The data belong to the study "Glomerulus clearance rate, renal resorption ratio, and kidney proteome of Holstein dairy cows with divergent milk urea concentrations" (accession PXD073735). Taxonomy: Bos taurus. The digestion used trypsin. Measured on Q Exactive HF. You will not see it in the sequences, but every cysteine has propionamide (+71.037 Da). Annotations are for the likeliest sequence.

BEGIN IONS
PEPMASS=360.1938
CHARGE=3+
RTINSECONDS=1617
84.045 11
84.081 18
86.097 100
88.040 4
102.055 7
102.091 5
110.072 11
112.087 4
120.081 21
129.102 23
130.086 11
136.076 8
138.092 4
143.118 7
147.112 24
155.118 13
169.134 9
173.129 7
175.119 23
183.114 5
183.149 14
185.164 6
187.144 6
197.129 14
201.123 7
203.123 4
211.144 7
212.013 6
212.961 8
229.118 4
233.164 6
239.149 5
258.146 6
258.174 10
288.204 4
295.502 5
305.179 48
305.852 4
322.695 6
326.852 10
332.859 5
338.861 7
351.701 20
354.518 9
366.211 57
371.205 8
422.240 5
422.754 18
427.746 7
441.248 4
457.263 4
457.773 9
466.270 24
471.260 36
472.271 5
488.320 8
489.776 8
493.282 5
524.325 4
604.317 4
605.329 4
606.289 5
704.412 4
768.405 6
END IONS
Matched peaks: 175.12 -> y1; 258.17 -> y4 2+; 322.70 -> y5 2+; 366.21 -> y6 2+; 422.75 -> y7 2+; 466.27 -> y8 2+; 457.26 -> y8-H2O 2+; 338.86 -> p-CH4SO 3+; 354.52 -> p-NH3 3+; 84.05 -> Imm-E-H2O; 86.10 -> Imm-L/I; 102.06 -> Imm-E; 112.09 -> Imm-R-NH3
Call: M[Oxidation]SISEALRR
Probability: 99%
Precursor error: -0.5 ppm
Intensity explained: 37%
Cleavages seen: 6 of 8
Protein match: Epiplakin 1 (EPPK1, A0A3Q1LMV9)
Taxon: Bos taurus
Observed mass: 1077.560 Da
Residues the ladder does not order: A6-R8